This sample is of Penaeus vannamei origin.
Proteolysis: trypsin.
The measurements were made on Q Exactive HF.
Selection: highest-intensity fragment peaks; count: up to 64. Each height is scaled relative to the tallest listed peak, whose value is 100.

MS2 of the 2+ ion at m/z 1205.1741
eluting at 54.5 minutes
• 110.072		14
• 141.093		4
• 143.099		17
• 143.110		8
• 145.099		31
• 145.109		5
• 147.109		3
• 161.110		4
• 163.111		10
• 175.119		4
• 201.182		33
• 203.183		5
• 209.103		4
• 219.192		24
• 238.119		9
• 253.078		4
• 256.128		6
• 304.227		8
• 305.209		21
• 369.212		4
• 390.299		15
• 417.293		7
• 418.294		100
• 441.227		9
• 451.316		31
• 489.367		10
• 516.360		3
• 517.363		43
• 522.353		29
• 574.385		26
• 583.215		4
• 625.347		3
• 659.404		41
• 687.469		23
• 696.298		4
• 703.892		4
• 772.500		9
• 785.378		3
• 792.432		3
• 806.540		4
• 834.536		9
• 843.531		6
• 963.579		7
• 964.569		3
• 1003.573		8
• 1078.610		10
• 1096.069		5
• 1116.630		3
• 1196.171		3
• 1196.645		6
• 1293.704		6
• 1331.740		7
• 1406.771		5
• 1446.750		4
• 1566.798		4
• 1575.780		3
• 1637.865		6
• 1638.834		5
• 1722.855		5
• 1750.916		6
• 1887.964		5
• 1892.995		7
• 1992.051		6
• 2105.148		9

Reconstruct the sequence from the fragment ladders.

The precursor at m/z 1205.1741 with charge 2+ has a neutral mass of 2408.334 Da.

y ladder as read from the C-terminus, with water plus a proton (19.018) as the base:
y1 451.316: +432.298 = K(+304.21)
y2 522.353: +71.037 = A
y3 659.404: +137.051 = H
y4 772.500: +113.096 = L/I
y5 843.531: +71.031 = A
y6 1003.573: +160.042 = C(+57.02)
y(n) 1331.740: +328.167 = an unassigned stretch
y(n) 1446.750: +115.010 = D
y(n) 1575.780: +129.030 = E
y(n) 1722.855: +147.075 = F
Intact peptide (MH+) less the final y ion: 686.49 = an unassigned stretch

b ladder as read from the N-terminus, with a proton (1.007) as the base:
b1 418.294: +417.287 = L/I with the terminal +304.21
b2 517.363: +99.069 = V
b3 574.385: +57.022 = G
b4 687.469: +113.084 = L/I
b5 834.536: +147.067 = F
b6 963.579: +129.043 = E
b7 1078.610: +115.031 = D
b9 1293.704: +215.094 = maybe N + T, or Q + S; order not shown
b10 1406.771: +113.067 = L/I
b11 1566.798: +160.027 = C(+57.02)
b13 1750.916: +184.118 = maybe A + L/I; order not shown
b14 1887.964: +137.048 = H
The last b ion falls 503.37 short of MH+ minus water, which corresponds to an unassigned stretch

Putting the steps together: [+304.2054]-LVGLFED<gap 215.094>LC[+57.0215]ALHAK[+304.2054]. This is not a full sequence. Each L may be isoleucine.

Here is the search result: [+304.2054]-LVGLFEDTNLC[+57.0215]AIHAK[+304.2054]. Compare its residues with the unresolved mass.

TN accounts for the 215.094 gap (calc. 215.091).
Peptide mass: 2408.335 Da (calculated).

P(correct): 0.99
Fragment assignments:
ion	m/z
y1	451.316
y2	522.353
y3	659.404
y4	772.500
y5	843.531
y6	1003.573
y7	1116.630
y9	1331.740
y10	1446.750
y11	1575.780
y12	1722.855
y14	1892.995
y15	1992.051
b1	418.294
b2	517.363
b3	574.385
b4	687.469
b5	834.536
b6	963.579
b7	1078.610
b9	1293.704
b10	1406.771
b11	1566.798
b12	1637.865
b13	1750.916
b14	1887.964
a1	390.299
a2	489.367
a5	806.540
precursor-H2O++	1196.171
precursor-NH3++	1196.645
int(HA)	209.103
immonium H	110.072
whole tag	305.209